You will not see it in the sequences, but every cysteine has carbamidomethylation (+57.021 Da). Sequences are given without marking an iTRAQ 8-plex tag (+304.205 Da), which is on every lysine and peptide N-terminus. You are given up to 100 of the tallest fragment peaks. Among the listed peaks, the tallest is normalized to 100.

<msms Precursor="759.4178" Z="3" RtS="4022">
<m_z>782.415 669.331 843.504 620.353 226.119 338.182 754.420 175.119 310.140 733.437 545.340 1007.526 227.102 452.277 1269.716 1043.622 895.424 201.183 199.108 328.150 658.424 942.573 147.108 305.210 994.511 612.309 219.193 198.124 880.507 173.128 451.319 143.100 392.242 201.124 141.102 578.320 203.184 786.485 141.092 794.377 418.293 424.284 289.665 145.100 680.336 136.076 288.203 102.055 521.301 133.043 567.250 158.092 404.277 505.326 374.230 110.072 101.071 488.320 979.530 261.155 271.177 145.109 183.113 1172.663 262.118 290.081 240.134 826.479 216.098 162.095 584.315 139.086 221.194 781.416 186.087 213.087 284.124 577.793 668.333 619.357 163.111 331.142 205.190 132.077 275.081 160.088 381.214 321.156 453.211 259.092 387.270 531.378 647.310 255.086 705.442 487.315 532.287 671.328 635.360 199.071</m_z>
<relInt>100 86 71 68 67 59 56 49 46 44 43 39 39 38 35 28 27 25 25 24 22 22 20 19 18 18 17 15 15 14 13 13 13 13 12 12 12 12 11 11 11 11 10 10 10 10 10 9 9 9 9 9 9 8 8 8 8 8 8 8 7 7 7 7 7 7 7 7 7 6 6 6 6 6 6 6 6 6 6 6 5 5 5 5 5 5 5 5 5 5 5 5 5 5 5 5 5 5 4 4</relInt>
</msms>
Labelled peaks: imm. Q = 101.07 | imm. E = 102.06 | imm. C(cam) = 133.04 | y1-NH3 = 158.09 | y1 = 175.12 | y2-NH3 = 271.18 | y2 = 288.20 | cleaved tag = 305.21 | int. PET-H2O = 310.14 | int. PET = 328.15 | int. CGL = 331.14 | y3 = 387.27 | a1 = 424.28 | b1 = 452.28 | y4 = 488.32 | y5 = 545.34 | y11-NH3²⁺ = 578.32 | a2 = 584.32 | b2 = 612.31 | y12²⁺ = 635.36 | y6 = 658.42 | b3 = 669.33 | a4 = 754.42 | b4 = 782.42 | y7 = 786.49 | y8-NH3 = 826.48 | y8 = 843.50 | y9 = 942.57 | a6 = 979.53 | b6 = 1007.53 | y10 = 1043.62 | y11 = 1172.66 | y12 = 1269.72
Best match: FCGLPQPETVGQLGTVLR, probability 99%
PTMs: only the fixed ones | Molecular formula: C94[13C]7H166N27[15N]O29S | Monoisotopic mass: 2275.2301 Da | Error: +0.6 ppm | Taxon: Homo sapiens | Neutral mass: 2275.232 Da

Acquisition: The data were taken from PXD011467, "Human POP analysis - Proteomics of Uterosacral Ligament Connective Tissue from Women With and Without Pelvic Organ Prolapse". Sample from Homo sapiens. Recorded for this sample: material: uterosacral ligament connective tissue. Proteolysis: trypsin. Acquired on Q Exactive.